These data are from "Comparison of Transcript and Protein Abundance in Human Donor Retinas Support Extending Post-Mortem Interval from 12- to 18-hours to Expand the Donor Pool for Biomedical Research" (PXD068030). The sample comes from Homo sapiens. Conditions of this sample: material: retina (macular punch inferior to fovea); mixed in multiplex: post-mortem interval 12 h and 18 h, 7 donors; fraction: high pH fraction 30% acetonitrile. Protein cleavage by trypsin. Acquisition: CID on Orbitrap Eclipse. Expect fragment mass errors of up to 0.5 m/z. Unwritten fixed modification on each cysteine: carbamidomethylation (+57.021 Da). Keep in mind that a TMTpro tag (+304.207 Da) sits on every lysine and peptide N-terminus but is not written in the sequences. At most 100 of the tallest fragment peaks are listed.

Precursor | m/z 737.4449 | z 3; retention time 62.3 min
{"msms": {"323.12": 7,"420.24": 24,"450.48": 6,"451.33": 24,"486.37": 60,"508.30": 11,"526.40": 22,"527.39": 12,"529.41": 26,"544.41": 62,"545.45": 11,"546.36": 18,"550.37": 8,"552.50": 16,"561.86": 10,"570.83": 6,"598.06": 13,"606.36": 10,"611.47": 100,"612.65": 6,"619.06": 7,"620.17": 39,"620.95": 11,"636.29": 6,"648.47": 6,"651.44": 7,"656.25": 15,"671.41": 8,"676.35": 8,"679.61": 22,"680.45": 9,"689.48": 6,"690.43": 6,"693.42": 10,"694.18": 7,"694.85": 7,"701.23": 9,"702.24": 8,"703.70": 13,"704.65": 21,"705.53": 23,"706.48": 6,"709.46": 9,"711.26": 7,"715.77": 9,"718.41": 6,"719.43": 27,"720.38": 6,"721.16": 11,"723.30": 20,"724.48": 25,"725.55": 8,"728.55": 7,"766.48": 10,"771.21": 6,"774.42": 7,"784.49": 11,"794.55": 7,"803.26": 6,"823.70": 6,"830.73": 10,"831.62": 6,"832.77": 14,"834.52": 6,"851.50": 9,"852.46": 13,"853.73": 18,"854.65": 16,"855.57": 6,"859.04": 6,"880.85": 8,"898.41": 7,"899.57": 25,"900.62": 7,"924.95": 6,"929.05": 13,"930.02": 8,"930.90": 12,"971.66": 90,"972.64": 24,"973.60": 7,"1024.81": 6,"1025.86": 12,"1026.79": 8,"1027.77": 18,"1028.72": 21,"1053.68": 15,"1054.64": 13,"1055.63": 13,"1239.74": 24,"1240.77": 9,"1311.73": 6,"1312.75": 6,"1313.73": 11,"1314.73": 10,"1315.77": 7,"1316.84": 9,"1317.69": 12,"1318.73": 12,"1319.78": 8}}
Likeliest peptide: GAIPGQAPGSVPGPGLVK (confidence 99%)
Mods: only the fixed ones
Precursor mass error: +2.2 ppm
Explained intensity: 35%
Cleavages seen: 8 of 17
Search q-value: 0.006
Precursor neutral mass: 2209.313 Da
Marked peaks:
ion	m/z
y(1)	451.33
y(2)	550.37
y(7)	971.66
y(7) 2+	486.37
y(11)	1311.73
y(14) 2+	784.49
b(3)	546.36
b(7)	899.57
b(9)	1053.68
b(11)	1239.74
b(11) 2+	620.17
b(15) 2+	774.42
b(10)-H2O 2+	561.86
b(11)-H2O 2+	611.47
b(7) isotope	900.62
y(7) isotope	972.64
b(9) isotope	1054.64
b(11) isotope	1240.77
y(11) isotope	1312.75